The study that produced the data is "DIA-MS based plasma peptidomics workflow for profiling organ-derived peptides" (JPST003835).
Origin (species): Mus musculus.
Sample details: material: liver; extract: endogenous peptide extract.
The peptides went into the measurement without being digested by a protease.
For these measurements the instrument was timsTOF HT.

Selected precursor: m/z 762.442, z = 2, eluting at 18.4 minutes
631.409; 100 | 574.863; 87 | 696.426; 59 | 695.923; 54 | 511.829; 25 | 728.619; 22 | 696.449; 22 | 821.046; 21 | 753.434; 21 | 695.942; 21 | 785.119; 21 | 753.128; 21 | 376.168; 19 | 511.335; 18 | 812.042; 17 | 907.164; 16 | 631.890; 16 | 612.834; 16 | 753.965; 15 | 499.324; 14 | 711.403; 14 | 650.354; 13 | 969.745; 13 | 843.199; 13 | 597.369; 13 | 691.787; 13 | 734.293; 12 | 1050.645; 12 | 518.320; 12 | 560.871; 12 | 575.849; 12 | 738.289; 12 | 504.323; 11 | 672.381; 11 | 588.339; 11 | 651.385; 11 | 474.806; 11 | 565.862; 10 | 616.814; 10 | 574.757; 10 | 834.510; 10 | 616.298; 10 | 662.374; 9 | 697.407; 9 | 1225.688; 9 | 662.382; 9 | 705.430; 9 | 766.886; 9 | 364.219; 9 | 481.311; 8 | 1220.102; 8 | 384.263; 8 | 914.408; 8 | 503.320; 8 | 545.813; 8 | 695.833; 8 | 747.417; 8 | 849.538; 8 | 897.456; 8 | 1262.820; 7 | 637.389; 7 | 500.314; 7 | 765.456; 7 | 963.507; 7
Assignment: LSVKAKTAHIVLED
Confidence: 0.90
Matched intensity: 37%
Bond coverage: 6 of 13
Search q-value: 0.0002
Organism: Mus musculus
Neutral mass: 1522.869 Da
Fragment matches: 631.409 -> b12 2+, 574.863 -> b11 2+, 696.426 -> b13 2+ 13C, 695.923 -> b13 2+, 753.434 -> parent-H2O 2+, 376.168 -> y3, 499.324 -> b5, 565.862 -> b11-H2O 2+, 662.382 -> y12 2+, 481.311 -> b5-H2O, 897.456 -> y8